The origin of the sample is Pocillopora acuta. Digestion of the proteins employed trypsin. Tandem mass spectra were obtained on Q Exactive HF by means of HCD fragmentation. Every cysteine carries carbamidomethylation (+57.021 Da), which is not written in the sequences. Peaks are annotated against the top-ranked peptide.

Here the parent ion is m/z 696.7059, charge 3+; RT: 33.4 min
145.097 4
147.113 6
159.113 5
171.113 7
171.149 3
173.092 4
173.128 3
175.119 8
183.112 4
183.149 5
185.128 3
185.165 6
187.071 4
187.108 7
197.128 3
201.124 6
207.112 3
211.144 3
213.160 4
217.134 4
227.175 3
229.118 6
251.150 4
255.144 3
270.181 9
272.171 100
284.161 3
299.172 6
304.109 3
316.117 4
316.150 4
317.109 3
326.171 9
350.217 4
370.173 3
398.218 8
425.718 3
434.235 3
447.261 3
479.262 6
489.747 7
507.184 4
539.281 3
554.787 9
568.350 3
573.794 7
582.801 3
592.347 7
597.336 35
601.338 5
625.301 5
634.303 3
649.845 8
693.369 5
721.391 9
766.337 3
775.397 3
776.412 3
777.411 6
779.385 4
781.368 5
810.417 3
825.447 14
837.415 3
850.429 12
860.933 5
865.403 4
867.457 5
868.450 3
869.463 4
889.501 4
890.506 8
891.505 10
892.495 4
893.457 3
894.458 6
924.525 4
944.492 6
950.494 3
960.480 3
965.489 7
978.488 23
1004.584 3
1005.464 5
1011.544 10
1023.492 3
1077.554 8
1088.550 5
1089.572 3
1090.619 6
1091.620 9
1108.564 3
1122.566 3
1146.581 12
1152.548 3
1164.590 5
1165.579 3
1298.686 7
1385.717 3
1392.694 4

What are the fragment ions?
{"175.119": "y1", "272.171": "y2", "597.336": "y5", "299.172": "y5(2+)", "825.447": "y7", "924.525": "y8", "1011.544": "y9", "213.160": "b2", "350.217": "b3", "479.262": "b4", "592.347": "b5", "721.391": "b6", "850.429": "b7", "425.718": "b7(2+)", "978.488": "b8", "489.747": "b8(2+)", "1077.554": "b9", "539.281": "b9(2+)", "1164.590": "b10", "582.801": "b10(2+)", "1392.694": "b12", "255.144": "y2-NH3", "370.173": "y3-NH3", "860.933": "y15-H2O(2+)", "960.480": "b8-H2O", "1146.581": "b10-H2O", "573.794": "b10-H2O(2+)", "185.165": "a2", "950.494": "a8", "159.113": "int(VS-CO)", "183.149": "int(PI-CO)", "187.108": "int(VS)", "197.128": "int(VP)", "201.124": "int(VE-CO)", "211.144": "int(PI)", "229.118": "int(VE)", "316.150": "int(SVE)", "326.171": "int(EVP)"}

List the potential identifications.
IVHELEEQVSVEVPIDPR (secure)